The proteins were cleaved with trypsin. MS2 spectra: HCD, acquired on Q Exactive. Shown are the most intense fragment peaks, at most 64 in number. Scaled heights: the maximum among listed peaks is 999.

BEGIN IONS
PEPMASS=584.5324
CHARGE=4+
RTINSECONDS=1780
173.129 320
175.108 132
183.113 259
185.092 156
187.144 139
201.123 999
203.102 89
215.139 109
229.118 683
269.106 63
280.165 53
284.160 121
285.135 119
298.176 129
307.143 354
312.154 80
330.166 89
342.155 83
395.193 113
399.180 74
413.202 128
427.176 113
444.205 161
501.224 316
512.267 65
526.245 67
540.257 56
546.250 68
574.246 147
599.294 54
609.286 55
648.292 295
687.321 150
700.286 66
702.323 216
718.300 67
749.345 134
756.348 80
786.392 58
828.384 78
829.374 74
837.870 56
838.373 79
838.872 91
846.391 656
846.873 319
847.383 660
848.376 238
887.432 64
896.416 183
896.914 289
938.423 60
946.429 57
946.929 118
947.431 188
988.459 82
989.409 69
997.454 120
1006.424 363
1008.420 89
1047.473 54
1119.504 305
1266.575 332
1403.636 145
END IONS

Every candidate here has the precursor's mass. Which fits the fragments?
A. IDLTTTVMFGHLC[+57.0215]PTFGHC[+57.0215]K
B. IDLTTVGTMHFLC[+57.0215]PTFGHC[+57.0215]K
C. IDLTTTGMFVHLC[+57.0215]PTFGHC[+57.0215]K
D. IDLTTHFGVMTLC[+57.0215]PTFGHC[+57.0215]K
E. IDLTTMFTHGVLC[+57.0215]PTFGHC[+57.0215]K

Result: B, IDLTTVGTMHFLC[+57.0215]PTFGHC[+57.0215]K.

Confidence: 0.99
What each peak is:
307.143  y(2) +C[+57.0215]K
444.205  y(3) +H
501.224  y(4) +G
648.292  y(5) +F
749.345  y(6) +T
846.391  y(7) +P
1006.424  y(8) +C[+57.0215]
1119.504  y(9) +L
1266.575  y(10) +F
1403.636  y(11) +H
702.323  y(11)²⁺
846.873  y(14)²⁺ +GTM
896.416  y(15)²⁺ +V
946.929  y(16)²⁺ +T
997.454  y(17)²⁺ +T
229.118  b(2) +ID
427.176  y(3)-NH3
828.384  y(7)-H2O
829.374  y(7)-NH3
989.409  y(8)-NH3
837.870  y(14)-H2O²⁺
838.373  y(14)-NH3²⁺
938.423  y(16)-NH3²⁺
988.459  y(17)-H2O²⁺
201.123  a(2)
175.108  int(TT-CO)
185.092  int(TT-H2O)
187.144  int(LT-CO)
203.102  int(TT)
215.139  int(LT)
269.106  int(MH)
285.135  int(HF)
312.154  int(DLT-H2O)
330.166  int(DLT)
342.155  int(FGH)
540.257  int(PTFGH)
700.286  int(PTFGHC[+57.0215])
838.872  y(14)-NH3²⁺+i
896.914  y(15)²⁺+i
947.431  y(16)²⁺+i